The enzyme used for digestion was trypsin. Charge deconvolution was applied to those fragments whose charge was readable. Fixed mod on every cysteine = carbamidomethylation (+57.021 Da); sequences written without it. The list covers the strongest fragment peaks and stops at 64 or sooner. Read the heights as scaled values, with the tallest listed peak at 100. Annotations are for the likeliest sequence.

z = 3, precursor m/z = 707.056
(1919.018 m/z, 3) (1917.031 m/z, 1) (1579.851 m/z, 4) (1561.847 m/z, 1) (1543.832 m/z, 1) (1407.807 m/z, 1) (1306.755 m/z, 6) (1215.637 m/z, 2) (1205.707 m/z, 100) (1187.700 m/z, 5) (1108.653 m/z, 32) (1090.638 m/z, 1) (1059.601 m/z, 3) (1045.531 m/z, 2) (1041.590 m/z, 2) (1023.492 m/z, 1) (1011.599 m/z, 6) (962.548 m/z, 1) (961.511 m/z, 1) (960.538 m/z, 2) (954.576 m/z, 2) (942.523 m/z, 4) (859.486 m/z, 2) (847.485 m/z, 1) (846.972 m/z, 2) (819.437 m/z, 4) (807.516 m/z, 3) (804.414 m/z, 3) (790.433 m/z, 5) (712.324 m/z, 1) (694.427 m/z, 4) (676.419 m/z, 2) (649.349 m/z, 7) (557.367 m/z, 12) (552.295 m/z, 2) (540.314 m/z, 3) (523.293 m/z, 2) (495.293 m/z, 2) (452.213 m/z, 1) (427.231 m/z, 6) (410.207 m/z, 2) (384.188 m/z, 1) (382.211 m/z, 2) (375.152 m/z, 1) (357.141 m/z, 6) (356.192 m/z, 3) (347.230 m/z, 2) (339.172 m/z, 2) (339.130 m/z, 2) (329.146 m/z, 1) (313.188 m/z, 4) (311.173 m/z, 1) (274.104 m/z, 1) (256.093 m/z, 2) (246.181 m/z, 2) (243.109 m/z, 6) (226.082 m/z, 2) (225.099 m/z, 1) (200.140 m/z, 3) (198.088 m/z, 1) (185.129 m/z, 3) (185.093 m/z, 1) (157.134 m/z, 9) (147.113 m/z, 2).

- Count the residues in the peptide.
  It has 20 residues.

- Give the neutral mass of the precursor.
  Applying (m/z − 1.00728) × 3 yields 2118.146 Da.

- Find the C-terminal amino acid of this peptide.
  K (lysine).

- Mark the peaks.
  147.113 y1, 157.134 a2, 185.129 b2, 243.109 int QN, 246.181 y2, 256.093 int N[+0.9840]GT-H2O, 274.104 int N[+0.9840]GT, 313.188 b3, 347.230 y3, 356.192 int IQN, 375.152 int N[+0.9840]GTT, 410.207 b4-NH3, 427.231 b4, 523.293 b5-NH3, 540.314 b5, 552.295 int PGFLH, 557.367 y5, 649.349 int PPGFLH, 676.419 y6-H2O, 694.427 y6, 790.433 y15++, 807.516 y7, 846.972 y16++, 954.576 y8, 1011.599 y9, 1090.638 y10-H2O, 1108.653 y10, 1187.700 y11-H2O, 1205.707 y11, 1306.755 y12, 1407.807 y13, 1561.847 y15-H2O, 1579.851 y15, 1917.031 y18-H2O

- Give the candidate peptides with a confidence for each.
  1) AIQNIN[+0.9840]GTTPPGFLHPLTVK - very likely

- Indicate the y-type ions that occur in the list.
  y1, y2, y3, y5, y6, y7, y8, y9, y10, y11, y12, y13, y15 and y16.

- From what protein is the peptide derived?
  Palmitoyltransferase (SFRICE_005527, A0A2H1V8T3, Spodoptera frugiperda), residues 158 to 177; it is shared, with other genes numbering 1.

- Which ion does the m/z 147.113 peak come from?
  Peak at m/z 147.113, assigned y1: the last residue (K), charge 1+.

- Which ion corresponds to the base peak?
  m/z 1205.707, ion y11, the last 11 residues (PPGFLHPLTVK), charge 1+.